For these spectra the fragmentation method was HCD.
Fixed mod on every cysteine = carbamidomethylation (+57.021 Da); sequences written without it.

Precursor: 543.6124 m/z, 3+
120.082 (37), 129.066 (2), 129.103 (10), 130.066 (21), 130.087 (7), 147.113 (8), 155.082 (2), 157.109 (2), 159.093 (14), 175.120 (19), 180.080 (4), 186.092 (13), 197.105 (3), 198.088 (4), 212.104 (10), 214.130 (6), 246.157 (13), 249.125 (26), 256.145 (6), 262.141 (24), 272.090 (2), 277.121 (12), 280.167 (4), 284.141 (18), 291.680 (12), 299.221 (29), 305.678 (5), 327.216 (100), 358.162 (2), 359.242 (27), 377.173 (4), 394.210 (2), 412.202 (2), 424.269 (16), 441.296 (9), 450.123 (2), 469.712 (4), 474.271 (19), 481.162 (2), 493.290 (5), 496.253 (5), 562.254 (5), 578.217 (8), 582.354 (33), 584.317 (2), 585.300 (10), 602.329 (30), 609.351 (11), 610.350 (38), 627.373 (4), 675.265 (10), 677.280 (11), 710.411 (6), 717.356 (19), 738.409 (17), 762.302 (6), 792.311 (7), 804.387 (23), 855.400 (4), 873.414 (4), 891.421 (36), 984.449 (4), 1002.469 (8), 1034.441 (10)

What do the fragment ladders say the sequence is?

From precursor m/z 543.6124 and charge 3+, the neutral mass comes to 1627.815 Da.

y-ion ladder, read starting at the C-terminus, from H2O plus a proton (19.018):
y1 175.120: +156.102 = R
y2 246.157: +71.037 = A
y3 359.242: +113.085 = L/I
y4 474.271: +115.029 = D
y5 602.329: +128.058 = Q
y6 717.356: +115.027 = D
y7 804.387: +87.031 = S
y8 891.421: +87.034 = S
The whole peptide (MH+) lies 737.40 above the last y ion, matching residues not identified by this step

Beginning at a proton (1.007), read the b ions from the N-terminus:
b2 214.130: +213.123 = a gap that could be G + R, or N + V
b3 327.216: +113.086 = L/I
b4 424.269: +97.053 = P
b5 610.350: +186.081 = W
b6 738.409: +128.059 = Q

Putting the steps together: [213.123]LPWQSSDQDLAR. This is not a full sequence. L stands for leucine or isoleucine, which have the same mass.

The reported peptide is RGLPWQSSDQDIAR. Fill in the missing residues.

RG weighs 213.123, for the gap of 213.123.
Calculated mass 1627.807 Da; observed 1627.815 Da.

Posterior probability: 99%
Explained peaks: {"y1": 175.120, "y2": 246.157, "y3": 359.242, "y4": 474.271, "y5": 602.329, "y6": 717.356, "y7": 804.387, "y8": 891.421, "b2": 214.130, "b3": 327.216, "b4": 424.269, "b5": 610.350, "b5 2+": 305.678, "b6": 738.409, "y1-H2O": 157.109, "y5-H2O": 584.317, "y5-NH3": 585.300, "y8-H2O": 873.414, "b2-NH3": 197.105, "a3": 299.221, "a5": 582.354, "a6": 710.411, "int PW-CO": 256.145, "int PW": 284.141, "int PWQ": 412.202, "immonium W": 159.093}